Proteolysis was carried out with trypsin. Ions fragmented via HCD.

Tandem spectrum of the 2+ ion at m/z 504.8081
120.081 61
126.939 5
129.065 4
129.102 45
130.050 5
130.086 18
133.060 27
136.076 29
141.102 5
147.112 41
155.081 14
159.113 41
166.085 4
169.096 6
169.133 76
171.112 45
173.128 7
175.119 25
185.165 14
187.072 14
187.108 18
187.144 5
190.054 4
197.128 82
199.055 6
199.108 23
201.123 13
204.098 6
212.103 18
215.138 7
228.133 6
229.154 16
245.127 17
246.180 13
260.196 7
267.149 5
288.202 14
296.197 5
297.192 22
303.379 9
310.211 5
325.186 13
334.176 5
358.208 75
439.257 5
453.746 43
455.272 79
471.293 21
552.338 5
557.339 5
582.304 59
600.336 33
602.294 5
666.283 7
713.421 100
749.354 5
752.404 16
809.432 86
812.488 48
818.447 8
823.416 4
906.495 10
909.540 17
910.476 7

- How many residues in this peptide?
  The peptide is 10 residues long.

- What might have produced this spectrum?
  VPVIELPGGK [almost certain, 99%]

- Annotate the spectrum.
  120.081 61 unassigned
126.939 5 unassigned
129.065 4 unassigned
129.102 45 y1-H2O
130.050 5 unassigned
130.086 18 y1-NH3
133.060 27 unassigned
136.076 29 unassigned
141.102 5 unassigned
147.112 41 y1
155.081 14 internal PG
159.113 41 unassigned
166.085 4 unassigned
169.096 6 unassigned
169.133 76 a2
171.112 45 unassigned
173.128 7 unassigned
175.119 25 unassigned
185.165 14 unassigned
187.072 14 unassigned
187.108 18 y2-NH3
187.144 5 unassigned
190.054 4 unassigned
197.128 82 b2
199.055 6 unassigned
199.108 23 unassigned
201.123 13 unassigned
204.098 6 unassigned
212.103 18 internal PGG
215.138 7 unassigned
228.133 6 unassigned
229.154 16 unassigned
245.127 17 unassigned
246.180 13 unassigned
260.196 7 unassigned
267.149 5 unassigned
288.202 14 unassigned
296.197 5 b3
297.192 22 unassigned
303.379 9 unassigned
310.211 5 internal PVI
325.186 13 internal LPGG
334.176 5 unassigned
358.208 75 y4
439.257 5 internal PVIE
453.746 43 unassigned
455.272 79 y9^2+
471.293 21 y5
552.338 5 internal PVIEL
557.339 5 unassigned
582.304 59 unassigned
600.336 33 y6
602.294 5 unassigned
666.283 7 unassigned
713.421 100 y7
749.354 5 unassigned
752.404 16 unassigned
809.432 86 unassigned
812.488 48 y8
818.447 8 unassigned
823.416 4 unassigned
906.495 10 unassigned
909.540 17 y9
910.476 7 unassigned